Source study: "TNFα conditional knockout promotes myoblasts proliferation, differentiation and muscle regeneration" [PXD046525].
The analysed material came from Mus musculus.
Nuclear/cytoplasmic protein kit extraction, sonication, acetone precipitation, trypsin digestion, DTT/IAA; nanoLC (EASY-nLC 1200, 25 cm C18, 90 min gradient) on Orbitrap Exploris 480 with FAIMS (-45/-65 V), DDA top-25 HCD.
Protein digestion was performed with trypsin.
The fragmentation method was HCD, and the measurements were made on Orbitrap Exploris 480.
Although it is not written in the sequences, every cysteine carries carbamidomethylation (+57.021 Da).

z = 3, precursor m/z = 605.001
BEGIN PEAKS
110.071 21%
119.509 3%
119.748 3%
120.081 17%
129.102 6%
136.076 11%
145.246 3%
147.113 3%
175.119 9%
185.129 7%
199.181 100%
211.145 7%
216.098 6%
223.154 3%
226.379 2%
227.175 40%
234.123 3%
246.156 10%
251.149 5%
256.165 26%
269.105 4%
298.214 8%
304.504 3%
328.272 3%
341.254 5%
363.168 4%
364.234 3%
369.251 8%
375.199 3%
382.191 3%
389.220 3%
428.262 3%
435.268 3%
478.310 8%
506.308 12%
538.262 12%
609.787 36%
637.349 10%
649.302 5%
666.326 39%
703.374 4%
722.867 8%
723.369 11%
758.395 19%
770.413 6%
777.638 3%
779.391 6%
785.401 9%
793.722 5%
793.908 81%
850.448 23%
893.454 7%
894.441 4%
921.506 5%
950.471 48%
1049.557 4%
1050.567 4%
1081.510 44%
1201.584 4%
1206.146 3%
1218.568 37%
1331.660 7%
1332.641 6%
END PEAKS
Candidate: LLAAILHMGNLQYEAR (99%)
Modified residues: none
Elemental formula: C81H133N23O22S
Theoretical neutral mass: 1811.9716 Da
Organism: Mus musculus
Order taken from the database: N10-L11
Peak assignments:
110.071 → imm(H)
136.076 → imm(Y)
175.119 → y1
185.129 → internal-LA
199.181 → a2
223.154 → internal-LH-CO
227.175 → b2
246.156 → y2
251.149 → internal-LH
256.165 → internal-LAA
269.105 → internal-HM
298.214 → b3
341.254 → a4
364.234 → internal-ILH
369.251 → b4
375.199 → y3
382.191 → internal-LHM
435.268 → internal-AILH
538.262 → y4
609.787 → y10++
649.302 → y5-NH3
666.326 → y5
722.867 → y12++
723.369 → y12++ isotope
758.395 → y13++
785.401 → y14-NH3++
793.908 → y14++
850.448 → y15++
893.454 → y7
950.471 → y8
1081.510 → y9
1218.568 → y10
1331.660 → y11